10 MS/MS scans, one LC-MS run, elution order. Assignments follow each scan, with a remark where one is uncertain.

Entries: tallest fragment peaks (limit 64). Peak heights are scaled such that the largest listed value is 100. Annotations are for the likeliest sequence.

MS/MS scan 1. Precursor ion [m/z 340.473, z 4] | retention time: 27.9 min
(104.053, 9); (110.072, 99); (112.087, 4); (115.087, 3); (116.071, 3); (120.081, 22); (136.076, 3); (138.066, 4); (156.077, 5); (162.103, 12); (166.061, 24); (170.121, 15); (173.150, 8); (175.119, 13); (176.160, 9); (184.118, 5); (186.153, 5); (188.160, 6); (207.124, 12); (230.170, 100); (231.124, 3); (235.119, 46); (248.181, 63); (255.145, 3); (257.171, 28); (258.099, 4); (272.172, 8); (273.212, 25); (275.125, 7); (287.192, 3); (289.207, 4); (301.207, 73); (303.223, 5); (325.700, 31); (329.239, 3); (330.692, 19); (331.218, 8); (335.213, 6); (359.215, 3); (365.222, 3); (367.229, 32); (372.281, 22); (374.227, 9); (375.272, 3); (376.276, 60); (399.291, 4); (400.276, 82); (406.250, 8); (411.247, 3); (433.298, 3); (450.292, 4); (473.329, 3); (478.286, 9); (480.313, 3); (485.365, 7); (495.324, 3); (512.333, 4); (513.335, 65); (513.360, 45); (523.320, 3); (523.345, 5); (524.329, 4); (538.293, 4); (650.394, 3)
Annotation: H immonium at 110.072; internal PH-CO at 207.124; intact tag at 230.170; internal PH at 235.119; y2++ at 257.171; a1 at 273.212; internal HH at 275.125; b1 at 301.207; y3++ at 325.700; a2 at 372.281; y4++ at 374.227; y1 at 376.276; b2 at 400.276; a3 at 485.365; y2-H2O at 495.324; y2 at 513.335; b3 at 513.360; y3 at 650.394
Matches:
* [TMT6plex]-AVLVPHHK[TMT6plex] [secure]
Elemental formula: C58[13C]8H109N15[15N]2O13
Backbone bonds with an ion: 7 of 7
Measured neutral mass: 1357.863 Da

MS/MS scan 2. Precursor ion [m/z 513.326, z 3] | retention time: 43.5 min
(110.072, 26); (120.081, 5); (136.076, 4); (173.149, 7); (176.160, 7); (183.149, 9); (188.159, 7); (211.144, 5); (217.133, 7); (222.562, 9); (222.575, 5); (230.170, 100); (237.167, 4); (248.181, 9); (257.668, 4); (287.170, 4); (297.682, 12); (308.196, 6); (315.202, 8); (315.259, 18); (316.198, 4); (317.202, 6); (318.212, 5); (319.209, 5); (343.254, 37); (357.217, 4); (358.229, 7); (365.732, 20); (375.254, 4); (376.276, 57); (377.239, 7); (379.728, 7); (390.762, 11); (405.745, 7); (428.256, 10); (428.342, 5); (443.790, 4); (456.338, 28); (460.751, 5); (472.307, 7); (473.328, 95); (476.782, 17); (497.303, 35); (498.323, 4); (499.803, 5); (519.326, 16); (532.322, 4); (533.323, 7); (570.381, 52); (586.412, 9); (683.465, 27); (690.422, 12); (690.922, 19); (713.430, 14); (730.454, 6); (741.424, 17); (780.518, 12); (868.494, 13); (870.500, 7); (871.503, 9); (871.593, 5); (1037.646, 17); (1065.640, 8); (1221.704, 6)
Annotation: F immonium at 120.081; intact tag at 230.170; y2++ at 237.167; b3++ at 257.668; b4-NH3++ at 297.682; internal PPL at 308.196; b2 at 358.229; y1 at 376.276; b5++ at 379.728; y5++ at 390.762; b6++ at 428.256; y2 at 473.328; b7++ at 476.782; b3-NH3 at 497.303; b8++ at 533.323; y3 at 586.412; y4 at 683.465; b5-NH3 at 741.424; y5 at 780.518; a8 at 1037.646; b8 at 1065.640
Matches:
* [TMT6plex]-GARPFPPLPK[TMT6plex] [secure]
Elemental formula: C68[13C]8H122N16[15N]2O15
Backbone bonds with an ion: 7 of 9
Measured neutral mass: 1536.956 Da

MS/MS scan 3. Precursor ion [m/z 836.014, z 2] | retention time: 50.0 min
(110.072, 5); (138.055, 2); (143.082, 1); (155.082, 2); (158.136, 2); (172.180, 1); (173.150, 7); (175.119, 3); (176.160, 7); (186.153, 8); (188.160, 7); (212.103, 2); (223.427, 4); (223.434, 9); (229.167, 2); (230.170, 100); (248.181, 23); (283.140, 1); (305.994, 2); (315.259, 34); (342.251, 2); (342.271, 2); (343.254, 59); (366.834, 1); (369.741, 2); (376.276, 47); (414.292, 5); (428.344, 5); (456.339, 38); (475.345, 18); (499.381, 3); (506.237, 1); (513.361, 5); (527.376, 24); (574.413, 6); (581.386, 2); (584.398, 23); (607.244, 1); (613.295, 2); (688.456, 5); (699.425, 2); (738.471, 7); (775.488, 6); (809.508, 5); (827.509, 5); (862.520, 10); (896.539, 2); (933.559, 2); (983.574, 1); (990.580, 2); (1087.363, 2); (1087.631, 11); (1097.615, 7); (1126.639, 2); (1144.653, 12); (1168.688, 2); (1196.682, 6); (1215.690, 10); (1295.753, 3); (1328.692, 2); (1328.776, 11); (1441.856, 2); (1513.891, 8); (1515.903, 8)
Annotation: internal GP at 155.082; internal GPG at 212.103; intact tag at 230.170; internal AGPG at 283.140; a1 at 315.259; b1 at 343.254; y1 at 376.276; a2 at 428.344; b2 at 456.339; y2 at 475.345; a3 at 499.381; b3 at 527.376; y3 at 574.413; b4 at 584.398; y4 at 688.456; b6 at 738.471; y5 at 775.488; b7 at 809.508; precursor-NH3++ at 827.509; y6 at 862.520; b8 at 896.539; y7 at 933.559; b9 at 983.574; y8 at 990.580; y9 at 1087.631; b10 at 1097.615; y10-H2O at 1126.639; y10 at 1144.653; a11 at 1168.688; b11 at 1196.682; y11 at 1215.690; b12 at 1295.753; y12 at 1328.776
Matches:
* [TMT6plex]-ILAGPGASSNVVK[TMT6plex] [secure]
Elemental formula: C69[13C]8H133N17[15N]2O21
Backbone bonds with an ion: 12 of 12
Measured neutral mass: 1670.013 Da

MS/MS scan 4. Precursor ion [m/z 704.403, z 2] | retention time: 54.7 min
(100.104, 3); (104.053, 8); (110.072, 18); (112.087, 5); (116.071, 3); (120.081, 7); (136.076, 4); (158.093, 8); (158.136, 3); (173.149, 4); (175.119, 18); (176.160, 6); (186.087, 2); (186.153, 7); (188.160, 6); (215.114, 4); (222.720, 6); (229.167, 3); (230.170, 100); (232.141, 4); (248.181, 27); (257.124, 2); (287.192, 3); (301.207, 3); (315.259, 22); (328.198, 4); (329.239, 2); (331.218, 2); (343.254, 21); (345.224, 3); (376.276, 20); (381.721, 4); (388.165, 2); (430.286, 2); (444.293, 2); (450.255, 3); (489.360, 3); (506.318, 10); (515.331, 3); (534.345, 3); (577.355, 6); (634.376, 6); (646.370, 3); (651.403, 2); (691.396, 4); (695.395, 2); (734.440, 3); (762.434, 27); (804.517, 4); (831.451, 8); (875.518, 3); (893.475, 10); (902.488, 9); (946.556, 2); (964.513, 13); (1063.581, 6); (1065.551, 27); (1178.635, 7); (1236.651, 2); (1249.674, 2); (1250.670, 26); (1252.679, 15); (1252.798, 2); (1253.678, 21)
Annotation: M immonium at 104.053; R-NH3 immonium at 112.087; Y immonium at 136.076; y1-NH3 at 158.093; y1 at 175.119; y2-NH3 at 215.114; intact tag at 230.170; y2 at 232.141; internal AGQ at 257.124; a1 at 315.259; y3-NH3 at 328.198; b1 at 343.254; y3 at 345.224; internal AGQM at 388.165; y4 at 444.293; b2 at 506.318; y5 at 515.331; b3 at 577.355; b4 at 634.376; y6 at 646.370; precursor-H2O++ at 695.395; a5 at 734.440; b5 at 762.434; y8 at 831.451; b6 at 893.475; y9 at 902.488; b7 at 964.513; b8 at 1063.581; y10 at 1065.551
Matches:
* [TMT6plex]-IYAGQMAVLGR [secure]
Elemental formula: C60[13C]4H107N16[15N]O16S
Backbone bonds with an ion: 10 of 10
Measured neutral mass: 1406.791 Da

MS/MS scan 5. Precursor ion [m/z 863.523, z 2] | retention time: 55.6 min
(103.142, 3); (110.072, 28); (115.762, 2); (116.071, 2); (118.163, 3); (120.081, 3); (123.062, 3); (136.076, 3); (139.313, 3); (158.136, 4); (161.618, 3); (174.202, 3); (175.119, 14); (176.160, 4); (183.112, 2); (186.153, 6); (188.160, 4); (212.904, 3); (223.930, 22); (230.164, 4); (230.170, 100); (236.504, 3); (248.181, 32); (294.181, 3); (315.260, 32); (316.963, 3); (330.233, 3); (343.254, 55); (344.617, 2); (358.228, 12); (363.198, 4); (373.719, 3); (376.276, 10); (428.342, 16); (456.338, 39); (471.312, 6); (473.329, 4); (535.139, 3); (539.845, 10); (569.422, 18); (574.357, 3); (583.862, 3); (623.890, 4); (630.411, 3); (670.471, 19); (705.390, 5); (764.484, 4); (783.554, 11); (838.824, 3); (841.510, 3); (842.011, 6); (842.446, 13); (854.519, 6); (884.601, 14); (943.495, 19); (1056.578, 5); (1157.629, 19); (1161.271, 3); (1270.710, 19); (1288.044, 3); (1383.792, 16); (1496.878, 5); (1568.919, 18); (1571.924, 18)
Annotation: H immonium at 110.072; y1 at 175.119; intact tag at 230.170; a1 at 315.260; b1 at 343.254; y3 at 363.198; a2 at 428.342; b2 at 456.338; b8++ at 539.845; b3 at 569.422; b9-H2O++ at 574.357; b10-H2O++ at 623.890; b4 at 670.471; y7 at 705.390; b5 at 783.554; y8 at 842.446; precursor-H2O++ at 854.519; b6 at 884.601; y9 at 943.495; y10 at 1056.578; y11 at 1157.629; y12 at 1270.710; y13 at 1383.792
Matches:
* [TMT6plex]-LILTLTHGSVVSTR [secure]
Elemental formula: C74[13C]4H137N20[15N]O22
Backbone bonds with an ion: 10 of 13
Measured neutral mass: 1725.031 Da

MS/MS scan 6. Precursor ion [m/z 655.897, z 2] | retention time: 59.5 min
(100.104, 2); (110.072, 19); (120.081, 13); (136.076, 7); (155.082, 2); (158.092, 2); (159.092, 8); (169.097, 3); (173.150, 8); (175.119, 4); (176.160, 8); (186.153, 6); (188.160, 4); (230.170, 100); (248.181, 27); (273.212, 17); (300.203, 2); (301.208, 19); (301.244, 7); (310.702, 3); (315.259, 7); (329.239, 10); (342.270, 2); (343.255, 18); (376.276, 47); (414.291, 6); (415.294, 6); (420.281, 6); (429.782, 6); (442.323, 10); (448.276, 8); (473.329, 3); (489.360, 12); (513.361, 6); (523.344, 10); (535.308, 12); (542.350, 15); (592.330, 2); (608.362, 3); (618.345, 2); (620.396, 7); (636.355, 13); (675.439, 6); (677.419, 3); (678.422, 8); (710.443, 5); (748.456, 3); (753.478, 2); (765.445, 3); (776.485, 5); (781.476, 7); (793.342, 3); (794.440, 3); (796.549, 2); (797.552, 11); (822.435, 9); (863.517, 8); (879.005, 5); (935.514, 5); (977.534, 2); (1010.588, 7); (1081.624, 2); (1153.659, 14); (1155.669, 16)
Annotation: F immonium at 120.081; W immonium at 159.092; intact tag at 230.170; a1 at 273.212; b1 at 301.208; y1 at 376.276; a2 at 420.281; b2 at 448.276; y2 at 489.360; b3 at 535.308; a4 at 608.362; b4-H2O at 618.345; b4 at 636.355; y3 at 675.439; y4 at 776.485; a5 at 794.440; b5 at 822.435; y5 at 863.517; b6 at 935.514; y6 at 1010.588
Matches:
* [TMT6plex]-AFSTWLK[TMT6plex] [secure]
Elemental formula: C58[13C]8H101N11[15N]2O14
Backbone bonds with an ion: 6 of 6
Measured neutral mass: 1309.779 Da

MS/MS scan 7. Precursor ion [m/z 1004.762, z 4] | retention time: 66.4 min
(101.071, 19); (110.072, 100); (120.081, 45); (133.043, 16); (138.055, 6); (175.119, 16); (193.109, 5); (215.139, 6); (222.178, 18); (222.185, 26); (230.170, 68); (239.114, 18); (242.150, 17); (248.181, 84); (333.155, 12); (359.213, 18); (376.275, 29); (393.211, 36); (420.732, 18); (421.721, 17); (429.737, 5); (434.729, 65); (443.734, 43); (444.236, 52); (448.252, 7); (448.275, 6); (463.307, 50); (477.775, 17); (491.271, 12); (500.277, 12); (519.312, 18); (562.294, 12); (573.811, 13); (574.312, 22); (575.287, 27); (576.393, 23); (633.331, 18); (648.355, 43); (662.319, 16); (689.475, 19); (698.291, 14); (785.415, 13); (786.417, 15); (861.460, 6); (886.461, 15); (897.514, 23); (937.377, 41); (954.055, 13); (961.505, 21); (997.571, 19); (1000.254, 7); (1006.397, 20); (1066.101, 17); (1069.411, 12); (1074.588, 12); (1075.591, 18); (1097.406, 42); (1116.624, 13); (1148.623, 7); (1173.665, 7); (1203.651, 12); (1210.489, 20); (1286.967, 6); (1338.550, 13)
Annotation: none
Matches: no confident match
Measured neutral mass: 4015.019 Da

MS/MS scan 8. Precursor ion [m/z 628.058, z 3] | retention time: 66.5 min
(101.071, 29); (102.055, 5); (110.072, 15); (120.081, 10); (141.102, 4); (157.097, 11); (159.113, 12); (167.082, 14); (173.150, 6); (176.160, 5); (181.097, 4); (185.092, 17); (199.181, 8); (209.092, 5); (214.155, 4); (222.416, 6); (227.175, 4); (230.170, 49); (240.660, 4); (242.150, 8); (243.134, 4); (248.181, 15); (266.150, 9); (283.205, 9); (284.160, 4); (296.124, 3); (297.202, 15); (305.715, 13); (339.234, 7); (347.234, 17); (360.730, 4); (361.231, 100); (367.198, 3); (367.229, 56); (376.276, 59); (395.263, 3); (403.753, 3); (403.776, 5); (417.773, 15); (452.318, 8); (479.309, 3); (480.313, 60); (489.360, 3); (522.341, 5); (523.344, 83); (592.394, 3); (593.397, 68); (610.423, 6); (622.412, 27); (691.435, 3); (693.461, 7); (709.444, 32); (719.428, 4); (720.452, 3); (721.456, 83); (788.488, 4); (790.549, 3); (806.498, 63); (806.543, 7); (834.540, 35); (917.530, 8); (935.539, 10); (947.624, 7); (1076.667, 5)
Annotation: Q immonium at 101.071; E immonium at 102.055; H immonium at 110.072; F immonium at 120.081; internal PS-CO at 157.097; internal PS-H2O at 167.082; internal PS at 185.092; internal IL-CO at 199.181; internal LQ-CO at 214.155; internal IL at 227.175; intact tag at 230.170; b2++ at 240.660; internal LQ at 242.150; internal IE at 243.134; internal PSV-H2O at 266.150; internal PSV at 284.160; b3++ at 297.202; a1 at 339.234; b4++ at 361.231; b1 at 367.229; y1 at 376.276; y5++ at 403.753; b5++ at 417.773; a2 at 452.318; b2 at 480.313; y2 at 523.344; b3 at 593.397; y3 at 622.412; y4-H2O at 691.435; a4 at 693.461; y4 at 709.444; b4 at 721.456; y5-H2O at 788.488; y5 at 806.498; a5 at 806.543; b5 at 834.540; y6-H2O at 917.530; y6 at 935.539; b6 at 947.624; b7 at 1076.667
Matches:
* [TMT6plex]-HILQLIEPSVFK[TMT6plex] [secure]
Elemental formula: C84[13C]8H150N18[15N]2O21
Backbone bonds with an ion: 11 of 11
Measured neutral mass: 1881.152 Da

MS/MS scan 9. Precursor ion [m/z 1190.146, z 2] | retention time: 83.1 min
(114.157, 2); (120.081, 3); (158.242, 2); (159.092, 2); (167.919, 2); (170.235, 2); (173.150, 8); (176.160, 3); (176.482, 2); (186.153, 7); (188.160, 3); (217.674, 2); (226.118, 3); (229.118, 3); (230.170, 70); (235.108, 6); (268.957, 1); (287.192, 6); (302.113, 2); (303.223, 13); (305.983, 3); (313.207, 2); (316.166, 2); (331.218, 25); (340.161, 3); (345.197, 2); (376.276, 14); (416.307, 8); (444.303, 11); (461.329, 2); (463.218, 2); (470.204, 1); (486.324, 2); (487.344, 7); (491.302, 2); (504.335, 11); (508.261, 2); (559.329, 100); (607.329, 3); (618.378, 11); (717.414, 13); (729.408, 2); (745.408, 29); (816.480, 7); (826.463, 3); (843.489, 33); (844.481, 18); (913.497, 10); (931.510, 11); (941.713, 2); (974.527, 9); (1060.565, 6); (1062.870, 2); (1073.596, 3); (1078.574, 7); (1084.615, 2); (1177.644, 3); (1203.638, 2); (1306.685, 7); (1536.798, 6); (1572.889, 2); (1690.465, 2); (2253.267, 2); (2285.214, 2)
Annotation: F immonium at 120.081; W immonium at 159.092; internal PQ at 226.118; internal ID at 229.118; intact tag at 230.170; internal SF at 235.108; internal DW at 302.113; a1 at 303.223; b1 at 331.218; internal PQN at 340.161; y1 at 376.276; a2 at 416.307; b2 at 444.303; internal SFVE at 463.218; y2-H2O at 486.324; y2 at 504.335; b3 at 559.329; y3 at 618.378; a4 at 717.414; y4-NH3 at 729.408; b4 at 745.408; a5 at 816.480; b5-H2O at 826.463; y5 at 843.489; b5 at 844.481; b6-H2O at 913.497; b6 at 931.510; y6 at 974.527; b7-H2O at 1060.565; y7 at 1073.596; b7 at 1078.574; b8 at 1177.644; b9 at 1306.685; b11 at 1536.798
Matches:
* [TMT6plex]-TIDWVSFVEVMPQNQK[TMT6plex] [secure]
Elemental formula: C103[13C]8H173N23[15N]2O30S
Backbone bonds with an ion: 14 of 15
Measured neutral mass: 2378.277 Da

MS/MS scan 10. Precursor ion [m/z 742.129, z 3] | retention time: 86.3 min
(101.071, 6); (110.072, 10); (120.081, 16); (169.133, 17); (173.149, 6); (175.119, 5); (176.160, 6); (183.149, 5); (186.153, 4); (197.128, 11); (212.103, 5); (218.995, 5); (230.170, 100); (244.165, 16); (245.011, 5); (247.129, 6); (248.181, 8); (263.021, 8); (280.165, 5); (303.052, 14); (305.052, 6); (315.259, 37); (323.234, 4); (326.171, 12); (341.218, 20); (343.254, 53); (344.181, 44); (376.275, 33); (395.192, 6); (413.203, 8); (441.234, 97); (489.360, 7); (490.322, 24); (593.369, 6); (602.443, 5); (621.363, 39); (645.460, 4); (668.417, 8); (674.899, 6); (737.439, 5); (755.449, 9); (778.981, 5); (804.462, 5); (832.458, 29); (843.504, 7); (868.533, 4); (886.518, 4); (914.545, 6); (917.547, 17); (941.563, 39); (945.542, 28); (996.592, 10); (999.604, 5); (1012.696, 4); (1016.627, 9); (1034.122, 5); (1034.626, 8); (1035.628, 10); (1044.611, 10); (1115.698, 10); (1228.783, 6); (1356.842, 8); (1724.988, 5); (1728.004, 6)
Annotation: Q immonium at 101.071; intact tag at 230.170; a1 at 315.259; y3++ at 323.234; internal PVE at 326.171; internal QIV at 341.218; b1 at 343.254; y1 at 376.275; internal PVES at 413.203; y3 at 645.460; b4 at 668.417; b5-H2O at 737.439; b5 at 755.449; y11++ at 778.981; y12++ at 843.504; b6 at 868.533; y5-NH3 at 886.518; y14++ at 941.563; b7 at 996.592; y6-NH3 at 999.604; y6 at 1016.627; y7 at 1115.698; y8 at 1228.783; y9 at 1356.842
Matches:
* [TMT6plex]-LPVESIQIVLEELRK[TMT6plex] [secure]
Elemental formula: C96[13C]8H180N22[15N]2O28
Backbone bonds with an ion: 10 of 14
Measured neutral mass: 2223.365 Da

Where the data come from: The sample was taken from Mus musculus. Conditions of this sample: strain: C57BL/6J; material: heart left ventricle. Peptides were generated by digestion with trypsin. Acquisition: HCD on Q Exactive.